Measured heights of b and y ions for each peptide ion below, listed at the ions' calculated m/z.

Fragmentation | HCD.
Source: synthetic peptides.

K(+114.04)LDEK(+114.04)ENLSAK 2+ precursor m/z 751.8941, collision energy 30
147.113 18 (y1)
218.150 19 (y2)
305.182 40 (y3)
356.229 31 (b2)
418.266 10 (y4)
471.256 21 (b3)
532.309 18 (y5)
600.299 13 (b4)
643.323 6 (b9^2)
661.352 25 (y6)
842.437 8 (b5)
903.489 24 (y7)
971.479 8 (b6)
1032.532 25 (y8)
1085.522 8 (b7)
1147.559 100 (y9)
1198.606 20 (b8)
1260.643 20 (y10)
1285.638 6 (b9)
1356.675 6 (b10)

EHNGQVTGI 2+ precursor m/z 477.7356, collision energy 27
132.102 78 (y1)
189.123 100 (y2)
267.109 49 (b2)
290.171 44 (y3)
383.678 16 (b7^2)
566.232 55 (b5)
665.300 87 (b6)
766.348 38 (b7)
823.369 35 (b8)